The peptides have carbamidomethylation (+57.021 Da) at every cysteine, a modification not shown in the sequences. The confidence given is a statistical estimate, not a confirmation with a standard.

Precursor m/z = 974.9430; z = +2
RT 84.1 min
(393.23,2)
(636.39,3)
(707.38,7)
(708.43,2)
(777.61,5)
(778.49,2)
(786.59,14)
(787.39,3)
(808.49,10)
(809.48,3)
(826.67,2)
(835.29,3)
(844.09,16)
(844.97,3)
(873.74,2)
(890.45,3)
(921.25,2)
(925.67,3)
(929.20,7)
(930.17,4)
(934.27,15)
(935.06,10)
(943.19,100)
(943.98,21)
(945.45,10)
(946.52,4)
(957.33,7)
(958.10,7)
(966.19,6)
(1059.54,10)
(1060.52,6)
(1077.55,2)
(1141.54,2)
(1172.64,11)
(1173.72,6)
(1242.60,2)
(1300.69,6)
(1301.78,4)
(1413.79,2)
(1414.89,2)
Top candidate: M[+15.9949]DDSALQLNHTANEFAR
Assignment confidence: 99%
Close rivals: none
Monoisotopic mass: 1947.8745 Da; Error: -1.6 ppm; Share of listed intensity explained: 40%; Neutral mass: 1947.871 Da; Order taken from the database: M1-D2, S4-A5, N13-E14, F15-R17
Ion assignments: 844.09 (y(15)^2), 786.59 (y(14)^2), 1172.64 (y(10)), 808.49 (y(7)), 945.45 (y(8)), 1059.54 (y(9)), 707.38 (y(6)), 1173.72 (y(10) iso1), 1060.52 (y(9) iso1), 966.19 (parent-H2O^2), 1300.69 (y(11)), 1301.78 (y(11) iso1), 946.52 (y(8) iso1), 809.48 (y(7) iso1), 636.39 (y(5)), 890.45 (b(8)), 708.43 (y(6) iso1), 1141.54 (b(10)), 1413.79 (y(12)), 393.23 (y(3)), 1414.89 (y(12) iso1), 1242.60 (b(11))

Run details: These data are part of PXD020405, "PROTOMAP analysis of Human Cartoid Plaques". The sample comes from Homo sapiens. Sample conditions: material: carotid atherosclerotic plaque tissue; clinical group: carotid atherosclerosis; method: SDS-PAGE in-gel tryptic digest, label-free LC-MS/MS; fraction: gel band 7. Cleavage enzyme: trypsin. Note that fragmentation was by CID. Fragment tolerance: 0.5 m/z.